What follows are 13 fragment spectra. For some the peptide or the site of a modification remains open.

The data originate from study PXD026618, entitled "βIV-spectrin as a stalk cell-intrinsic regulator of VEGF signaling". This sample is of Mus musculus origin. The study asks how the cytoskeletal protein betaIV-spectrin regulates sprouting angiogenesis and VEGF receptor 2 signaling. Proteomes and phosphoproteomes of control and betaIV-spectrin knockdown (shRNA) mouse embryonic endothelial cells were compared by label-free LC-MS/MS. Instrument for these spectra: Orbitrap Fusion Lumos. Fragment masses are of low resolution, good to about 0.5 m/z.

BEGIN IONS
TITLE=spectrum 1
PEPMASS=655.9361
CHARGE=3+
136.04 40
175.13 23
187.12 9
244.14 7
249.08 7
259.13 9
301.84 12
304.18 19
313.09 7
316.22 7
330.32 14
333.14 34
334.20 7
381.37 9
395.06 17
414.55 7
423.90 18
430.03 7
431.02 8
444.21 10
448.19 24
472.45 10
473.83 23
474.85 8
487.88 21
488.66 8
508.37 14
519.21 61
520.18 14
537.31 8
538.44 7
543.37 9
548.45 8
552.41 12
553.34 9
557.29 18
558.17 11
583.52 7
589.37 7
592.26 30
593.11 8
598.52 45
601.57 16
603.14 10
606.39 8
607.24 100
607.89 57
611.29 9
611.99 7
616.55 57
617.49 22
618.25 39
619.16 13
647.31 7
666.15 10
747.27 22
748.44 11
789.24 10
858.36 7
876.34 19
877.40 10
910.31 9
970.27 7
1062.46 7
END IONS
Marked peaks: no assignments
Sequences that fit: unidentified

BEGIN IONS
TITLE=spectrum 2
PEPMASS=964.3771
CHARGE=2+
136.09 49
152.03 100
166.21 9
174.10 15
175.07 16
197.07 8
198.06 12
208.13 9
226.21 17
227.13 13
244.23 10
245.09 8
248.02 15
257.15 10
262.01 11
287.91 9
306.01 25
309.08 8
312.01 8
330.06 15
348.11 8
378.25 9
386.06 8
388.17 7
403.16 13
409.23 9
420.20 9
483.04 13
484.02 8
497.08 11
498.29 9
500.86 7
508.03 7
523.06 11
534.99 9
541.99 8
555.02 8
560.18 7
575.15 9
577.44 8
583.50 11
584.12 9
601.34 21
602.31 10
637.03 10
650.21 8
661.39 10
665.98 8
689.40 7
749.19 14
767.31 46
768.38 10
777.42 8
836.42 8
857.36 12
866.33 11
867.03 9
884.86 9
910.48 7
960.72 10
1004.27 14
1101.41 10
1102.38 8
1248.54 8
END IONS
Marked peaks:
175.07  y1 +R
403.16  y3 +LD
601.34  y5 +PT
867.03  b7
767.31  y7-H3PO4
689.40  y11-H2O++
248.02  a3
386.06  b4-H2O or y3-NH3
866.33  b8-H3PO4 or y8-H3PO4
Sequences that fit:
1. TSSKES(ph)S(ph)PVPS(ph)PTLDR (outside chance, 30%)
2. T(ph)SSKESS(ph)PVPS(ph)PTLDR (outside chance, 20%)
3. TS(ph)SKESS(ph)PVPS(ph)PTLDR (outside chance, 15%)
4. TSS(ph)KESS(ph)PVPS(ph)PTLDR (outside chance, 15%)
The peaks do not settle the modification site.

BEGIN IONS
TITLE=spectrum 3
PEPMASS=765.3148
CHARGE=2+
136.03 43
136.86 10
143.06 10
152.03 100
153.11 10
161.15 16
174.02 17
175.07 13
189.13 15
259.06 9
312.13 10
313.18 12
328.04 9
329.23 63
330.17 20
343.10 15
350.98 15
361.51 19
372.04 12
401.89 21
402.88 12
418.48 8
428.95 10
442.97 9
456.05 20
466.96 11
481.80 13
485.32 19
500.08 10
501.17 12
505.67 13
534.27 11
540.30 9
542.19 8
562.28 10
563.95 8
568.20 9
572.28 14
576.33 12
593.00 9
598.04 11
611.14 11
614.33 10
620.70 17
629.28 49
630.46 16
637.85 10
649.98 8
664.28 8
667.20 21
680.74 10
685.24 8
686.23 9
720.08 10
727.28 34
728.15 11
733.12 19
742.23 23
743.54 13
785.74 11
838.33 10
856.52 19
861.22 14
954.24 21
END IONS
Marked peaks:
329.23  y3 +PGR
727.28  y7
189.13  b2 +ST
576.33  b6
485.32  y5-H3PO4
572.28  y6-H3PO4
629.28  y7-H3PO4
856.52  y9-H3PO4
343.10  b4-H2O
161.15  a2
630.46  y7-H3PO4 13C
728.15  y7 13C
Sequences that fit:
1. STGDSQNLGSSS(ph)PGR (favoured, 80%)
2. STGDSQNLGSS(ph)SPGR (outside chance, 15%)
3. STGDSQNLGS(ph)SSPGR (outside chance, 5%)
The peaks do not settle the modification site.
Source protein: Growth arrest-specific protein 7 (Gas7, Q60780)

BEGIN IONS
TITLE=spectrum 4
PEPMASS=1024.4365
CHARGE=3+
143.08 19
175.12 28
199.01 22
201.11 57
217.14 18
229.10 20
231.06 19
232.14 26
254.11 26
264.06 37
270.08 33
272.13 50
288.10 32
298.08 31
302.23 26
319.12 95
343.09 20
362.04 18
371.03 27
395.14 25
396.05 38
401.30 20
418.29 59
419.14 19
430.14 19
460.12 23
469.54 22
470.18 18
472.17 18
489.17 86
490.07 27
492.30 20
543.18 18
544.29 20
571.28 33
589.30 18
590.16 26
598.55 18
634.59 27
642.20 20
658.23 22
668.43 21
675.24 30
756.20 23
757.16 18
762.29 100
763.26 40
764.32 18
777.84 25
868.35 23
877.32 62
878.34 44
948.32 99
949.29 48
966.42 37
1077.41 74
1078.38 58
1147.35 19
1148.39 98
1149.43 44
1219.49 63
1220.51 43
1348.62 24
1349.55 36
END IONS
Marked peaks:
175.12  y1 +R
232.14  y2 +G
319.12  y3 +S
418.29  y4 +V
489.17  y5 +A
675.24  y6 +W
762.29  y7 +S
877.32  y8 +D
948.32  y9 +A
1077.41  y10 +E
1148.39  y11 +A
1219.49  y12 +A
1348.62  y13 +E
229.10  b2 +LD
396.05  b3 +S(ph)
590.16  b5 +PP
472.17  y5-NH3
658.23  y6-NH3
298.08  b3-H3PO4
395.14  b4-H3PO4
589.30  b6-H3PO4
756.20  b7-H3PO4
966.42  b9-H3PO4
1147.35  b10-H2O
777.84  b15-H3PO4++
201.11  a2
419.14  y4 13C
490.07  y5 13C
763.26  y7 13C
878.34  y8 13C
949.29  y9 13C
1078.38  y10 13C
1149.43  y11 13C
1220.51  y12 13C
Sequences that fit:
1. LDS(ph)PPPS(ph)PITEASEAAEAAEADSWAVSGR (probable, 90%)
Chemical formula: C124H193N33O54P2 | Theoretical neutral mass: 3070.2846 Da | Source protein: 182 kDa tankyrase-1-binding protein (Tnks1bp1, P58871)

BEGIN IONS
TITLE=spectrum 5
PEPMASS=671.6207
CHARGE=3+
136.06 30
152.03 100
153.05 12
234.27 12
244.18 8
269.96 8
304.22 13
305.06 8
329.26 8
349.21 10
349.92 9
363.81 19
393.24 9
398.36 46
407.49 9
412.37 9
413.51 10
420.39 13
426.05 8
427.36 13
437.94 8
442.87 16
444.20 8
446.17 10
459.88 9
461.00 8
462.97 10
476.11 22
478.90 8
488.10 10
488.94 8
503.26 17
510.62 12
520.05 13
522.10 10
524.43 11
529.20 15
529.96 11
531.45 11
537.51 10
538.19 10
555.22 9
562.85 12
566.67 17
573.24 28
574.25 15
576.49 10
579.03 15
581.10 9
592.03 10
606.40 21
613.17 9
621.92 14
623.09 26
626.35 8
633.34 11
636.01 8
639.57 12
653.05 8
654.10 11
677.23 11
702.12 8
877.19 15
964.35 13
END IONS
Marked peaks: no assignments
Sequences that fit: no confident match

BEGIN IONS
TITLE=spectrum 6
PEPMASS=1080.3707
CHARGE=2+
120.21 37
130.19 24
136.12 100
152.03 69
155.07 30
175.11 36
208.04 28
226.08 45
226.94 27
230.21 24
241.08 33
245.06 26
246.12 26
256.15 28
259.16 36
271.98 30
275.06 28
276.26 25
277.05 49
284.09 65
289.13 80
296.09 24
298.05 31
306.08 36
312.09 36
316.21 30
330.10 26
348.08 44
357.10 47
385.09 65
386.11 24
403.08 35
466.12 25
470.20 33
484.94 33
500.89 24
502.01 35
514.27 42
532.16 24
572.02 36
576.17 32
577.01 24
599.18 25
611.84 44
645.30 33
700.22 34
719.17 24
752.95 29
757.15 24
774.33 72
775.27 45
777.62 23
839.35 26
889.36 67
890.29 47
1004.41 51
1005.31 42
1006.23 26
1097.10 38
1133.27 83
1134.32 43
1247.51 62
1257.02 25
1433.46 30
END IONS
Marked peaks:
175.11  y1 +R
289.13  y2 +N
576.17  y5 +GTE
500.89  b4
645.30  y6-H3PO4
774.33  y7-H3PO4
889.36  y8-H3PO4
1004.41  y9-H3PO4
403.08  b4-H3PO4
532.16  b5-H3PO4
775.27  y7-H3PO4 13C
890.29  y8-H3PO4 13C
1005.31  y9-H3PO4 13C
Sequences that fit:
1. FS(ph)GEEGEIEDDES(ph)GTENR (probable, 90%)
2. FS(ph)GEEGEIEDDESGT(ph)ENR (outside chance, 10%)
The peaks do not settle the modification site.
Chemical formula: C79H120N22O45P2 | Theoretical neutral mass: 2158.7253 Da | Source protein: Thyroid hormone receptor-associated protein 3 (Thrap3, Q569Z6)

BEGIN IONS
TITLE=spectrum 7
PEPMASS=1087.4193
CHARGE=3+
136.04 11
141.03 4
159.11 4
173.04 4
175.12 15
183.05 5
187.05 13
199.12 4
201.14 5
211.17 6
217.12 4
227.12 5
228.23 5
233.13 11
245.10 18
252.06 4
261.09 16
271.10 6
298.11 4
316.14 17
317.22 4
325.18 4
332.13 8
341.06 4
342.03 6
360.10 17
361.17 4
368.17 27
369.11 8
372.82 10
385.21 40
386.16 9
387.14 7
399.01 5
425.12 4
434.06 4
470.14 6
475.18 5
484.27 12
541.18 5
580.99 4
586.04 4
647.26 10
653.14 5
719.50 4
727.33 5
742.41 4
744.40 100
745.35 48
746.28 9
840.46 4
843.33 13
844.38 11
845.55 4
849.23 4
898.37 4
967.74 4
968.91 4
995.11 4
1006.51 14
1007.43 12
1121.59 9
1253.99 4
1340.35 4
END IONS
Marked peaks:
175.12  y1 +R
385.21  y3 +PL
484.27  y4 +V
647.26  y5 +Y
744.40  y6 +P
372.82  y6++
843.33  y7 +V
1006.51  y8 +Y
1121.59  y9 +D
187.05  b2 +AD
316.14  b3 +E
387.14  b4 +A
271.10  y2-NH3
368.17  y3-NH3
727.33  y6-NH3
298.11  b3-H2O
470.14  b5-H2O
541.18  b6-H2O
742.41  b9-H3PO4
898.37  b10-H3PO4
159.11  a2
136.04  Y immonium
386.16  y3 13C
745.35  y6 13C
Sequences that fit:
1. ADEATAGGS(ph)RS(ph)EDEDEDDEDYVPYVPLR (uncertain, 45%)
2. ADEAT(ph)AGGSRS(ph)EDEDEDDEDYVPYVPLR (uncertain, 40%)
3. ADEAT(ph)AGGS(ph)RSEDEDEDDEDYVPYVPLR (outside chance, 10%)
The peaks do not settle the modification site.
Source protein: Probable ATP-dependent RNA helicase DDX41 (Ddx41, Q91VN6)

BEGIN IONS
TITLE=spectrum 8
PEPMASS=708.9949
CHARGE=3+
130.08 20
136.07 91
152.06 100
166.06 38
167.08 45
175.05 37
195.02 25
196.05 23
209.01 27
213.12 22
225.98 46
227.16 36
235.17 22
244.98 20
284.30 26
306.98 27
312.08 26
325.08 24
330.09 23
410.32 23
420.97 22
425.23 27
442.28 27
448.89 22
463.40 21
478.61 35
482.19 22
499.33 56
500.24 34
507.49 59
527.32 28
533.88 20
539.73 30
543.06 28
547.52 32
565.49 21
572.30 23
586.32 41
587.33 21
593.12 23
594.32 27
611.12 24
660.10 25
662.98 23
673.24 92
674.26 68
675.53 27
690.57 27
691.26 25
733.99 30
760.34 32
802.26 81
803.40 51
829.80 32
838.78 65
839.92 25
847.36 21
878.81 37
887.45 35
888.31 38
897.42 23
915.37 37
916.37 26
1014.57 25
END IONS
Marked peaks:
175.05  y1 +R
442.28  y4 +PAV
499.33  y5 +G
586.32  y6 +S
673.24  y7 +S
802.26  y8 +E
915.37  y9 +L
1014.57  y10 +V
565.49  y11++ +D
838.78  y15++
887.45  y16++ +P
425.23  y4-NH3
482.19  y5-NH3
507.49  b9-H3PO4++ or y10++
587.33  y6 13C
803.40  y8 13C
916.37  y9 13C
Sequences that fit:
1. SS(ph)PPLRT(ph)PDVLESSGPAVR (uncertain, 55%)
2. S(ph)S(ph)PPLRTPDVLESSGPAVR (outside chance, 25%)
3. S(ph)SPPLRT(ph)PDVLESSGPAVR (outside chance, 15%)
The peaks do not settle the modification site.
Source protein: Ribosomal protein S6 kinase alpha-4 (Rps6ka4, Q9Z2B9)

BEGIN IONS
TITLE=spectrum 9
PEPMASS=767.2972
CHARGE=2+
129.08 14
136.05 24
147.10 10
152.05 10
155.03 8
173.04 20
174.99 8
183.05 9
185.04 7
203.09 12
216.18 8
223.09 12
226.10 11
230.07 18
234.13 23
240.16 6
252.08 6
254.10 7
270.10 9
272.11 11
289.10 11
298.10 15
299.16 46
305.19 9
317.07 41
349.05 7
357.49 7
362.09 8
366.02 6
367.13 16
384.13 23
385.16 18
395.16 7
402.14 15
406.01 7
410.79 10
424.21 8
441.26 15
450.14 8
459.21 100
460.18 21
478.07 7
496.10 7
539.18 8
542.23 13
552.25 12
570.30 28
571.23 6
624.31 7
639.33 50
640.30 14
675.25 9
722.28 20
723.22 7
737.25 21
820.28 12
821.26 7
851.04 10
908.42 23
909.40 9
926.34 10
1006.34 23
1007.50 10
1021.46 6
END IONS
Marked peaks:
147.10  y1 +K
234.13  y2 +S
305.19  y3 +A
362.09  y4 +G
459.21  y5 +P
640.30  y6 +T(ph)
737.25  y7 +P
230.07  b3 +GGD
317.07  b4 +S
129.08  y1-H2O
441.26  y5-H2O
542.23  y6-H3PO4
639.33  y7-H3PO4
820.28  y8-H3PO4
410.79  y8-H3PO4++
1006.34  y10-H3PO4
299.16  b4-H2O
289.10  a4
402.14  a5
460.18  y5 13C
821.26  y8-H3PO4 13C
1007.50  y10-H3PO4 13C
Sequences that fit:
1. GGDSIGET(ph)PT(ph)PGASK (probable, 90%)
2. GGDS(ph)IGETPT(ph)PGASK (outside chance, 10%)
The peaks do not settle the modification site.
Chemical formula: C56H94N16O30P2 | Theoretical neutral mass: 1532.5797 Da | Source protein: Splicing factor 3B subunit 1 (Sf3b1, Q99NB9)

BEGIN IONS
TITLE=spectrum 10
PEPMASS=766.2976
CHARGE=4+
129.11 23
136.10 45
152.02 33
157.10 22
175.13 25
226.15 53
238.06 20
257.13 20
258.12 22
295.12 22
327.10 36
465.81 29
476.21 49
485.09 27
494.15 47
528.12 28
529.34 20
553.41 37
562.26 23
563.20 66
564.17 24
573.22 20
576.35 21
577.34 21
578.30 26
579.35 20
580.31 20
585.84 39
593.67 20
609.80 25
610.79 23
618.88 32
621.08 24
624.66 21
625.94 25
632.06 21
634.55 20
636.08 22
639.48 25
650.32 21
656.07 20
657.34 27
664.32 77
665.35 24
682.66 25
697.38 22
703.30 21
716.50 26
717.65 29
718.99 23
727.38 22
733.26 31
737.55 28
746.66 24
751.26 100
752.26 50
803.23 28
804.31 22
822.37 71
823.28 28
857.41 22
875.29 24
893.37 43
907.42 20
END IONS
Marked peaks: no assignments
Sequences that fit: unknown

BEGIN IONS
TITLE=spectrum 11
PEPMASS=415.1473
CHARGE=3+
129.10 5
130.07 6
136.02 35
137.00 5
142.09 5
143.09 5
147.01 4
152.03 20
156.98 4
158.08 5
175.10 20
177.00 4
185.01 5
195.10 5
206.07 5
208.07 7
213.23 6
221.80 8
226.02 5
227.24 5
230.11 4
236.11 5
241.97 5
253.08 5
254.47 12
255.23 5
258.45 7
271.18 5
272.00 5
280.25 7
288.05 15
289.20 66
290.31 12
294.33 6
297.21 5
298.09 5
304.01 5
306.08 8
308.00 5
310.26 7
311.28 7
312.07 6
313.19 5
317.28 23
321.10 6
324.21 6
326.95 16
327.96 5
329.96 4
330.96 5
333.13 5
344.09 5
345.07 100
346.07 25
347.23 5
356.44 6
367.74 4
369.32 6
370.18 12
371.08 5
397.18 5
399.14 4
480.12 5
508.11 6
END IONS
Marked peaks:
175.10  y1 +R
288.05  y2 +L
345.07  y3 +G
370.18  b4-H3PO4
326.95  y9-H3PO4+++ or y3-H2O
Sequences that fit:
1. S(ph)RSGS(ph)S(ph)PGLR (uncertain, 45%)
2. SRS(ph)GS(ph)S(ph)PGLR (uncertain, 45%)
3. S(ph)RS(ph)GSS(ph)PGLR (outside chance, 5%)
The peaks do not settle the modification site.
Source protein: Serine/arginine repetitive matrix protein 2 (Srrm2, Q8BTI8)

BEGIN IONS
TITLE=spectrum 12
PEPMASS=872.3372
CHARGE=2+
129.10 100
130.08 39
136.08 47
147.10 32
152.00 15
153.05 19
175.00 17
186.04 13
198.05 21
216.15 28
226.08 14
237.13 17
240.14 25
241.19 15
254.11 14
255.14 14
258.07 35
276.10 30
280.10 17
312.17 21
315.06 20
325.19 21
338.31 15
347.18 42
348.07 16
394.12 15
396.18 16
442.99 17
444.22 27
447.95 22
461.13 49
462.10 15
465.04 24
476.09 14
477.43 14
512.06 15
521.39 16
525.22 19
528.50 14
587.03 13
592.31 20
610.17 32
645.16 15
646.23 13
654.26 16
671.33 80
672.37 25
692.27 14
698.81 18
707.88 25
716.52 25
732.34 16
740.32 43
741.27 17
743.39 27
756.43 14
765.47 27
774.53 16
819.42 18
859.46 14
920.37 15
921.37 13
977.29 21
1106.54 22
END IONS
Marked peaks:
147.10  y1 +K
276.10  y2 +E
347.18  y3 +A
461.13  y4 +N
671.33  y6 +PI
216.15  b2 +KS
129.10  y1-H2O
258.07  y2-H2O
444.22  y4-NH3
654.26  y6-NH3
740.32  y7-H3PO4
198.05  b2-H2O
610.17  b6-H3PO4
462.10  y4 13C
672.37  y6 13C
741.27  y7-H3PO4 13C
Sequences that fit:
1. KSS(ph)TGS(ph)PTS(ph)PINAEK (outside chance, 35%)
2. KSST(ph)GS(ph)PTS(ph)PINAEK (outside chance, 25%)
3. KS(ph)STGS(ph)PTS(ph)PINAEK (outside chance, 15%)
4. KS(ph)S(ph)TGSPTS(ph)PINAEK (outside chance, 5%)
The peaks do not settle the modification site.

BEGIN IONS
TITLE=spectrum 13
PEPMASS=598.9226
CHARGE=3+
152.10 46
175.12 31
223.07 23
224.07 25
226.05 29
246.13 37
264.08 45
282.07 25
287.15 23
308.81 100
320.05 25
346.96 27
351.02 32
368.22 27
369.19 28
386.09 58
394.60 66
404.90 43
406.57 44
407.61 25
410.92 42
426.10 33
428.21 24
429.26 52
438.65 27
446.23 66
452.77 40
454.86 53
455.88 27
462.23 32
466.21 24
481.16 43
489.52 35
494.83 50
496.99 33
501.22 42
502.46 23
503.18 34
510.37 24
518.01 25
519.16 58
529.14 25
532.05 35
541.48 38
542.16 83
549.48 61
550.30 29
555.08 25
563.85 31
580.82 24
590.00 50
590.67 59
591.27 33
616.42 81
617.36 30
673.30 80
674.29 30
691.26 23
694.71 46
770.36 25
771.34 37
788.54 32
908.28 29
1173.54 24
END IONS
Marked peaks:
175.12  y1 +R
246.13  y2 +A
462.23  y4 +SE
519.16  y5 +G
616.42  y6 +P
308.81  y6++
673.30  y7 +G
770.36  y8 +P
429.26  b4
542.16  b5 +L
771.34  b7 +DN
287.15  b8+++ +S
590.67  b11++ +S(ph)PG
541.48  b11-H3PO4++
264.08  a3
386.09  y8++ or b7++
617.36  y6 13C
674.29  y7 13C
Sequences that fit:
1. GPHHLDNSS(ph)PGPGSEAR (favoured, 70%)
2. GPHHLDNS(ph)SPGPGSEAR (outside chance, 30%)
The peaks do not settle the modification site.
Source protein: Ataxin-2-like protein (Atxn2l, Q7TQH0)